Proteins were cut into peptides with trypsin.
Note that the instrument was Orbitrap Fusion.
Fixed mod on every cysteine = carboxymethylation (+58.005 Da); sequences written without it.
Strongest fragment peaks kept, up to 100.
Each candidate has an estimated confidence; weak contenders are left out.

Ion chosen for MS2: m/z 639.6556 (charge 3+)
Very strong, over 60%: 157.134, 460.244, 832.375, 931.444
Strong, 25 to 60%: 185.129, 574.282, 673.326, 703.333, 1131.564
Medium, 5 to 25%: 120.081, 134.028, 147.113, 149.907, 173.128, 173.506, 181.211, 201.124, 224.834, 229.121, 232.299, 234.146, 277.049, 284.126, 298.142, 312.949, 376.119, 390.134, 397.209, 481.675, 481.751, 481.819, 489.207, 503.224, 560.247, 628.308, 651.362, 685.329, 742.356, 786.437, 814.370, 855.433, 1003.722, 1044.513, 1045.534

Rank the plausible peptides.
#1 AIVDCIISIVEENPESK [0.99]

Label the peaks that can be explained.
{"y1": 147.113, "a2": 157.134, "internal-IS-CO": 173.128, "b2": 185.129, "internal-IS": 201.124, "internal-VE": 229.121, "y2": 234.146, "internal-DC": 277.049, "internal-VDC": 376.119, "internal-DCI": 390.134, "y4": 460.244, "internal-IVDC": 489.207, "internal-DCII": 503.224, "b5": 560.247, "y5": 574.282, "b6": 673.326, "y6-H2O": 685.329, "y6": 703.333, "y7-H2O": 814.370, "y7": 832.375, "b8-H2O": 855.433, "y8": 931.444, "y9": 1044.513, "y10": 1131.564}